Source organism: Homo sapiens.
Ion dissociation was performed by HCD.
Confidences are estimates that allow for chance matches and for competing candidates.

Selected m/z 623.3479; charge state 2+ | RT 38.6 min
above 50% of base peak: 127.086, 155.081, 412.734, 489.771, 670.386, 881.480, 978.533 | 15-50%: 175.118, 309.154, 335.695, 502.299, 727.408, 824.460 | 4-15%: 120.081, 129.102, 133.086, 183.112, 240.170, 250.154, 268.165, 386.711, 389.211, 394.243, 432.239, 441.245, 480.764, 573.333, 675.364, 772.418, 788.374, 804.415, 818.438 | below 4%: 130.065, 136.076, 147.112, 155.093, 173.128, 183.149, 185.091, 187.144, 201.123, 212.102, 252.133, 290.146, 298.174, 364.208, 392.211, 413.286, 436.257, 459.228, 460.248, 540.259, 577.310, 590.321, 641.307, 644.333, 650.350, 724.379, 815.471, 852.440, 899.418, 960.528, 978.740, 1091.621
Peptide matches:
1. GPLPGPGPALVDR | secure, 99%
PTMs: none
Theoretical neutral mass: 1244.6877 Da
Precursor error: -5.2 ppm
Taxon: Homo sapiens
Measured neutral mass: 1244.681 Da
Order not shown by the fragments: G1-P2
Labelled peaks: 175.12 [y1], 290.15 [y2], 389.21 [y3], 502.30 [y4], 573.33 [y5], 670.39 [y6], 335.70 [y6^2], 727.41 [y7], 364.21 [y7^2], 824.46 [y8], 412.73 [y8^2], 881.48 [y9], 441.25 [y9^2], 978.53 [y10], 489.77 [y10^2], 1091.62 [y11], 155.08 [b2], 268.17 [b3], 432.24 [y9-H2O^2], 960.53 [y10-H2O], 480.76 [y10-H2O^2], 250.15 [b3-H2O], 127.09 [a2], 240.17 [a3], 212.10 [internal GPG], 252.13 [internal PGP], 309.15 [internal PGPG], 436.26 [internal PGPAL]